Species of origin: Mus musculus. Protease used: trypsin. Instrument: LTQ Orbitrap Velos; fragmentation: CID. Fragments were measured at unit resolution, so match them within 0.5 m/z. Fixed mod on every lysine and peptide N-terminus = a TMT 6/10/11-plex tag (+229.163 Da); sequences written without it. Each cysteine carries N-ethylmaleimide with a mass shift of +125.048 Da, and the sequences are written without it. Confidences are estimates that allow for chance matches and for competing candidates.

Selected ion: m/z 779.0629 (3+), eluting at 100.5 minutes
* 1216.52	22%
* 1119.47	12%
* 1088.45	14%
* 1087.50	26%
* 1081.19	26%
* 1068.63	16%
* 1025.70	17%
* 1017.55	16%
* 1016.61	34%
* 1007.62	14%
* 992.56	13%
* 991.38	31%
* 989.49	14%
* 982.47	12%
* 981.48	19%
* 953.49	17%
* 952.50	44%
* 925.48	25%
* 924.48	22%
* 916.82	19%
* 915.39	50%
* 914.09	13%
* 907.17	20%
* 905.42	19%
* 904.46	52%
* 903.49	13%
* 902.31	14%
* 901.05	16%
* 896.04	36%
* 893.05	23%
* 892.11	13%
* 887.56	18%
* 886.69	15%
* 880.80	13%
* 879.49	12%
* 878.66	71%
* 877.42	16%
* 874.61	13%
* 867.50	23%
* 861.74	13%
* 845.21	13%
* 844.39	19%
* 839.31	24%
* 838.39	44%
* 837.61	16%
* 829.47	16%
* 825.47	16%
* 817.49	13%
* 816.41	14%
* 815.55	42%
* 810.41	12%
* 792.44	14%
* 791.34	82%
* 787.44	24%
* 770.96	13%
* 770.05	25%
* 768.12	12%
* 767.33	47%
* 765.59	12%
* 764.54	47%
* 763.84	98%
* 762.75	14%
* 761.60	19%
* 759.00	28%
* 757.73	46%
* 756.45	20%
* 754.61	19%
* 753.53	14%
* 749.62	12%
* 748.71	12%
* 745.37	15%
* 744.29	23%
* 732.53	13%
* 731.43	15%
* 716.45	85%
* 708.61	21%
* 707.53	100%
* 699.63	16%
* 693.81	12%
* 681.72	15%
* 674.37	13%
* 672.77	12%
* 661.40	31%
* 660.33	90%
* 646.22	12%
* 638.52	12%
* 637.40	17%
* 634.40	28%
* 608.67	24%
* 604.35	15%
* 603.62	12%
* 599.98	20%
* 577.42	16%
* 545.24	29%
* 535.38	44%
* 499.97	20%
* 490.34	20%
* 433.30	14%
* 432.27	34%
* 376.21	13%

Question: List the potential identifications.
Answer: DLESLQTAEQSLMDLQER, probability 99%

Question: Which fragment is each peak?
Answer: 707.53 -> b11-H2O++, 763.84 -> b12-H2O++, 660.33 -> y5+, 716.45 -> b11++, 791.34 -> y6+, 904.46 -> y7+, 915.39 -> b6+, 952.50 -> b15++, 838.39 -> b13++, 896.04 -> b14++, 432.27 -> y3+, 1016.61 -> b16++ or b7+, 661.40 -> y5+ isotope, 991.38 -> y8+, 545.24 -> y4+, 1087.50 -> b8+, 1081.19 -> b17++, 787.44 -> b5+, 1216.52 -> b9+, 905.42 -> y7+ isotope, 792.44 -> y6+ isotope, 1088.45 -> b8+ isotope, 674.37 -> b4+, 992.56 -> y8+ isotope, 672.77 -> b10++, 1119.47 -> y9+

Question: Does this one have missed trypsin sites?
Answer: Zero missed sites.